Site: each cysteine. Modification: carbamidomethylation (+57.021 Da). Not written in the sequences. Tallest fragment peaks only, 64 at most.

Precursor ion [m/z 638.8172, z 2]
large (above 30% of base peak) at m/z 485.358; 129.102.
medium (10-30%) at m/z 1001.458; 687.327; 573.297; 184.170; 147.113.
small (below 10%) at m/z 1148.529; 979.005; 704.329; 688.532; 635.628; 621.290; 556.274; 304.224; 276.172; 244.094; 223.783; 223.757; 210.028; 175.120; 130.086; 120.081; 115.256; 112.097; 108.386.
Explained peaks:
* 147.113 = y1
* 573.297 = y5
* 1001.458 = y9
* 1148.529 = y10
* 276.172 = b2
* 704.329 = b6
* 129.102 = y1-H2O
* 130.086 = y1-NH3
* 556.274 = y5-NH3
* 120.081 = immonium F
Top hit: KFANENPNSQK, probability 90%
PTMs: none; Calculated monoisotopic mass: 1275.6208 Da; Matched intensity: 42%; Cleavages seen: 4 of 10; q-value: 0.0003; Protein match: Replication factor A protein 1 (RFA1, P22336); Location: 170-180; Taxon: Saccharomyces cerevisiae; Precursor neutral mass: 1275.620 Da; Order not shown by the fragments: A3-N6, P7-Q10

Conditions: The study covers Chlamydomonas reinhardtii and Saccharomyces cerevisiae. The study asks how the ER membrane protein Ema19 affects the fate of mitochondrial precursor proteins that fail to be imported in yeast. Conditions of this sample: material: cell lysate; medium: full medium with 2% glucose; extract: GFP-Trap co-immunoprecipitation, on-bead tryptic digest. The protein sample was treated with trypsin for digestion. Analysis was carried out on Q Exactive HF. These are deconvoluted peaks, so an ion of higher charge, the precursor included, can appear at its 1+ m/z.